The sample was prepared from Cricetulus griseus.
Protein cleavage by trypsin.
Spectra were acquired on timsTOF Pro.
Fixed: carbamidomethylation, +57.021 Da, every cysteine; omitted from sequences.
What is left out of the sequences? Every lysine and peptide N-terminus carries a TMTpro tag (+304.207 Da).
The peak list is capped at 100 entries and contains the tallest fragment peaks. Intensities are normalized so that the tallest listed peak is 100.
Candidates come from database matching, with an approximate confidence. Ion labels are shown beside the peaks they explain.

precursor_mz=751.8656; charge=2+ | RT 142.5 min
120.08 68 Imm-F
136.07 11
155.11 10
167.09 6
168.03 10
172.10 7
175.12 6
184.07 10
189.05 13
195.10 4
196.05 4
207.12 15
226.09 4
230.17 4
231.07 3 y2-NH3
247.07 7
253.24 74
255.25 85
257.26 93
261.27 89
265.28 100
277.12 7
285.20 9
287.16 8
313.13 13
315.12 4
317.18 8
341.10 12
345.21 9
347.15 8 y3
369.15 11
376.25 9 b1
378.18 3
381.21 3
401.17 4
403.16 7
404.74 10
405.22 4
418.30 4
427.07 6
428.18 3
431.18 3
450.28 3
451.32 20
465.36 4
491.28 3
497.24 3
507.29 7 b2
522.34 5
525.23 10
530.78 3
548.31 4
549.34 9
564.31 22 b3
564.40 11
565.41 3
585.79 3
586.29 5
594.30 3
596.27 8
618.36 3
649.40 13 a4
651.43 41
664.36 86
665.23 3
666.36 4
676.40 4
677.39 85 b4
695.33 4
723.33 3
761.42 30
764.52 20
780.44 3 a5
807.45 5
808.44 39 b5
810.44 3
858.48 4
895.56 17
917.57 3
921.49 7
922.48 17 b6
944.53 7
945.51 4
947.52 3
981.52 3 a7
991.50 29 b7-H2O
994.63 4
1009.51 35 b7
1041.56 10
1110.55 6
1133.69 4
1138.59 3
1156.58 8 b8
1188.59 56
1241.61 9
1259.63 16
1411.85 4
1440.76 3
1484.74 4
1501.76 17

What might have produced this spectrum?
AMGIMNSFVND - almost certain, 99%

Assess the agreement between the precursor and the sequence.
Using the theoretical m/z of 751.8688, one obtains an error of -4.2 ppm.